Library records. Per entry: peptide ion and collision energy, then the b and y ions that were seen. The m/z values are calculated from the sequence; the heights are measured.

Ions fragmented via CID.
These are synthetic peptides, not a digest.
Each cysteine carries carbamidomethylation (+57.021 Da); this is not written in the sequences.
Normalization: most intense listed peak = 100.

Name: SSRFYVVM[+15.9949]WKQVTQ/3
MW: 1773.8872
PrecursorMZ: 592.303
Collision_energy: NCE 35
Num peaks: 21
248.124 9 y2
370.690 1 b6²⁺
395.216 2 y6²⁺
420.224 3 b7²⁺
468.734 11 y7²⁺
475.251 1 y4
493.742 11 b8²⁺
518.268 7 y8²⁺
567.802 2 y9²⁺
603.346 5 y5
641.304 2 b5
650.829 1 b10²⁺
714.858 6 b11²⁺
740.373 11 b6
764.392 64 b12²⁺
789.425 11 y6
814.916 100 b13²⁺
839.441 10 b7
936.461 5 y7
986.476 3 b8
1172.556 2 b9

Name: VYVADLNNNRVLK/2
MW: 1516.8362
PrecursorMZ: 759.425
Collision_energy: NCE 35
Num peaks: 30
260.197 7 y2
263.139 34 b2
359.265 6 y3
362.207 19 b3
372.230 13 y6²⁺
429.251 3 y7²⁺
433.245 7 b4
485.793 29 y8²⁺
515.366 7 y4
543.307 14 y9²⁺
548.271 23 b5
578.825 41 y10²⁺
580.296 33 b10²⁺
628.359 90 y11²⁺
629.409 29 y5
661.356 19 b6
686.373 17 b12²⁺
709.891 47 y12²⁺
743.452 20 y6
775.398 4 b7
857.495 56 y7
889.441 4 b8
970.579 100 y8
1003.484 3 b9
1085.606 50 y9
1156.643 54 y10
1159.585 16 b10
1255.712 31 y11
1258.654 37 b11
1371.738 44 b12

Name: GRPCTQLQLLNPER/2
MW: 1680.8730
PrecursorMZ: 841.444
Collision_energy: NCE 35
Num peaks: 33
304.162 2 y2
311.183 1 b3
401.214 38 y3
407.205 5 b7²⁺
435.246 1 y7²⁺
471.213 5 b4
491.788 2 y8²⁺
515.257 32 y4
527.777 11 b9²⁺
572.261 6 b5
584.319 4 b10²⁺
606.341 4 y10²⁺
628.341 24 y5
641.340 3 b11²⁺
686.356 2 y11²⁺
700.320 8 b6
734.882 32 y12²⁺
741.425 25 y6
754.388 3 b13²⁺
812.933 11 y13²⁺
813.404 32 b7
869.484 31 y7
941.462 17 b8
982.568 28 y8
1054.546 18 b9
1110.627 20 y9
1167.630 45 b10
1211.674 26 y10
1281.673 88 b11
1371.705 6 y11
1378.726 4 b12
1468.758 100 y12
1507.769 72 b13

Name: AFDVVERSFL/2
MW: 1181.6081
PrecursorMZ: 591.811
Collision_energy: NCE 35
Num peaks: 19
219.113 11 b2
279.170 21 y2
334.140 44 b3
366.202 7 y3
433.208 39 b4
452.730 7 b8²⁺
482.759 4 y8²⁺
522.303 26 y4
526.264 100 b9²⁺
532.277 42 b5
556.293 6 y9²⁺
651.346 65 y5
661.319 14 b6
750.414 88 y6
817.420 29 b7
849.483 17 y7
904.452 53 b8
964.510 39 y8
1051.521 38 b9

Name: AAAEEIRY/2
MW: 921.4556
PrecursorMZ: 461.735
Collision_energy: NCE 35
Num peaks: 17
143.081 20 b2
182.081 41 y1
214.119 18 b3
338.182 39 y2
343.161 22 b4
355.179 5 y5²⁺
371.198 43 b7²⁺
390.698 92 y6²⁺
426.217 10 y7²⁺
451.266 36 y3
472.204 11 b5
580.309 70 y4
585.288 17 b6
709.352 51 y5
741.389 58 b7
780.389 100 y6
851.426 4 y7

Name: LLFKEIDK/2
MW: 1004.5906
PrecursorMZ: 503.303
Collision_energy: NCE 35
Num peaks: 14
147.113 3 y1
227.175 20 b2
262.140 6 y2
374.244 4 b3
375.224 8 y3
390.219 38 y6²⁺
430.250 1 b7²⁺
446.761 31 y7²⁺
631.381 8 b5
632.361 22 y5
744.465 7 b6
779.430 100 y6
859.492 20 b7
892.514 6 y7

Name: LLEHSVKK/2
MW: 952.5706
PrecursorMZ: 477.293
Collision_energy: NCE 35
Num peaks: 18
147.113 16 y1
227.175 33 b2
275.208 6 y2
290.658 4 b5²⁺
299.687 6 y5²⁺
356.218 10 b3
364.208 24 y6²⁺
374.276 6 y3
404.240 6 b7²⁺
420.751 82 y7²⁺
461.308 27 y4
493.277 12 b4
580.309 20 b5
598.367 51 y5
679.377 39 b6
727.410 100 y6
807.472 45 b7
840.494 18 y7

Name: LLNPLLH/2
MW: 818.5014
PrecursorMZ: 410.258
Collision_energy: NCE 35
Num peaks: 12
156.077 3 y1
227.175 44 b2
297.174 8 y5²⁺
341.218 22 b3
353.716 2 y6²⁺
382.245 3 y3
438.271 1 b4
479.298 31 y4
551.355 1 b5
593.341 100 y5
664.439 1 b6
706.425 3 y6

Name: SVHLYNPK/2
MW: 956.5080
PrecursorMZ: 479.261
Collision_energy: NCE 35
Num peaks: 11
244.166 2 y2
324.167 9 b3
358.208 2 y3
386.211 100 y6²⁺
435.745 2 y7²⁺
437.251 6 b4
521.272 12 y4
600.314 2 b5
634.356 17 y5
714.357 4 b6
771.415 8 y6

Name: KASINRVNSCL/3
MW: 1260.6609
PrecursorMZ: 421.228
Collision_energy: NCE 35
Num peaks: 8
132.102 4 y1
292.133 2 y2
379.165 3 y3
385.238 7 b7²⁺
400.255 3 b4
442.259 6 b8²⁺
485.775 7 b9²⁺
565.790 100 b10²⁺

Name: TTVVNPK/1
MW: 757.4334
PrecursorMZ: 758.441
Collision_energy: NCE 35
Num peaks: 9
244.166 54 y2
302.171 29 b3
358.208 100 y3
401.239 36 b4
457.277 76 y4
515.282 71 b5
556.345 31 y5
612.335 18 b6
657.393 4 y6

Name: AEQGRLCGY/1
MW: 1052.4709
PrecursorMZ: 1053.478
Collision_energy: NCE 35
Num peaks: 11
386.167 1 b4
399.133 2 y3
512.217 1 y4
542.268 16 b5
655.352 6 b6
668.318 3 y5
725.340 6 y6
815.383 4 b7
853.398 100 y7
872.404 9 b8
982.441 1 y8

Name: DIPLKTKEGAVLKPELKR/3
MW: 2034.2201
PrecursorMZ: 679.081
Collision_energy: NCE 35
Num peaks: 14
416.298 4 y3
463.271 9 b8²⁺
555.853 9 y10²⁺
620.375 9 y11²⁺
642.393 74 y5
697.424 17 b13²⁺
734.946 48 y13²⁺
770.488 13 y6
798.993 22 y14²⁺
810.472 9 b15²⁺
855.535 17 y15²⁺
883.572 13 y7
904.062 100 y16²⁺
931.062 26 b17²⁺

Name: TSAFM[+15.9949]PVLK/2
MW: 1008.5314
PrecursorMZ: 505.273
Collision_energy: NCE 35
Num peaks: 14
147.113 1 y1
189.087 27 b2
260.124 12 b3
375.715 6 y6²⁺
407.193 7 b4
411.233 53 y7²⁺
454.749 11 y8²⁺
456.318 37 y4
554.228 10 b5
603.353 35 y5
750.422 74 y6
821.459 100 y7
863.433 11 b8
908.491 5 y8